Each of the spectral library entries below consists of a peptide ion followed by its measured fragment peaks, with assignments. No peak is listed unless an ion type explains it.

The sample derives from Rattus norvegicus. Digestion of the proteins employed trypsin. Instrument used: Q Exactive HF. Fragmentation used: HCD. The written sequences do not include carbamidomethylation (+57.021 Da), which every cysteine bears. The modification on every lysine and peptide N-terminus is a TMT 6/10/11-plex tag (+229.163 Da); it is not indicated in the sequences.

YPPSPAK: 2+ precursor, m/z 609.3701
1. 136.08 / 9 Imm-Y
2. 185.09 / 3 int. PS
3. 230.17 / 59 intact tag
4. 282.15 / 4 int. PPS
5. 364.73 / 4 y5++
6. 365.24 / 31 a1
7. 376.28 / 14 y1
8. 393.23 / 87 b1
9. 413.26 / 55 y6++
10. 450.24 / 2 int. PPSPA
11. 490.29 / 6 b2
12. 544.37 / 23 y3
13. 631.40 / 13 y4
14. 674.37 / 5 b4
15. 728.45 / 23 y5
16. 825.50 / 100 y6
ID confidence: fairly high

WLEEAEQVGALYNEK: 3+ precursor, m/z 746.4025
1. 101.07 / 22 Imm-Q
2. 102.06 / 31 Imm-E
3. 136.08 / 33 Imm-Y
4. 159.09 / 7 Imm-W
5. 201.09 / 22 int. EA
6. 228.13 / 13 int. QV
7. 230.17 / 26 intact tag
8. 240.10 / 13 int. EQ-H2O
9. 242.15 / 6 int. GAL
10. 258.11 / 17 int. EQ
11. 285.16 / 7 int. QVG
12. 329.14 / 9 int. AEQ
13. 376.28 / 66 y1
14. 416.25 / 7 b1
15. 487.31 / 8 y2-H2O
16. 505.32 / 40 y2
17. 529.33 / 12 b2
18. 602.34 / 9 y3-NH3
19. 619.36 / 90 y3
20. 658.38 / 30 b3
21. 765.40 / 11 y4-NH3
22. 782.43 / 100 y4
23. 787.42 / 67 b4
24. 858.46 / 71 b5
25. 895.51 / 34 y5
26. 966.54 / 12 y6
27. 987.50 / 57 b6
28. 1006.54 / 7 y7-NH3
29. 1023.57 / 51 y7
30. 1097.55 / 10 b7-H2O
31. 1115.56 / 56 b7
32. 1122.64 / 8 y8
33. 1214.63 / 11 b8
34. 1271.64 / 7 b9
35. 1342.69 / 15 b10
ID confidence: high

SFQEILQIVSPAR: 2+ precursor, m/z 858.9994
1. 120.08 / 34 Imm-F
2. 175.12 / 58 y1
3. 230.17 / 100 intact tag
4. 289.21 / 12 a1
5. 317.20 / 44 b1
6. 326.18 / 38 y3-NH3
7. 343.21 / 23 y3
8. 413.22 / 22 y4-NH3
9. 430.24 / 23 y4
10. 464.27 / 23 b2
11. 529.31 / 16 y5
12. 592.33 / 22 b3
13. 642.39 / 15 y6
14. 693.38 / 13 a4
15. 721.37 / 46 b4
16. 770.46 / 25 y7
17. 834.46 / 43 b5
18. 849.99 / 26 precursor-H2O++
19. 850.49 / 58 precursor-NH3++
20. 883.53 / 26 y8
21. 947.54 / 28 b6
22. 996.62 / 22 y9
23. 1075.60 / 35 b7
24. 1125.66 / 17 y10
25. 1188.68 / 28 b8
26. 1253.72 / 16 y11
27. 1287.75 / 15 b9
28. 1288.75 / 16 b9 isotope
29. 1400.79 / 19 y12
30. 1401.79 / 20 y12 isotope
31. 1542.86 / 10 b12
ID confidence: high

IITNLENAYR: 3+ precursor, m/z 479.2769
1. 102.06 / 30 Imm-E
2. 136.08 / 36 Imm-Y
3. 158.09 / 12 y1-NH3
4. 175.12 / 46 y1
5. 230.17 / 94 intact tag
6. 315.26 / 10 a1
7. 321.16 / 13 y2-NH3
8. 338.18 / 18 y2
9. 343.26 / 64 b1
10. 409.22 / 20 y3
11. 456.34 / 74 b2
12. 506.24 / 17 y4-NH3
13. 523.26 / 100 y4
14. 539.38 / 24 b3-H2O
15. 557.39 / 56 b3
16. 634.29 / 16 y5-H2O
17. 643.43 / 13 a4
18. 652.31 / 61 y5
19. 653.42 / 11 b4-H2O
20. 671.43 / 93 b4
21. 765.39 / 10 y6
22. 784.51 / 14 b5
ID confidence: high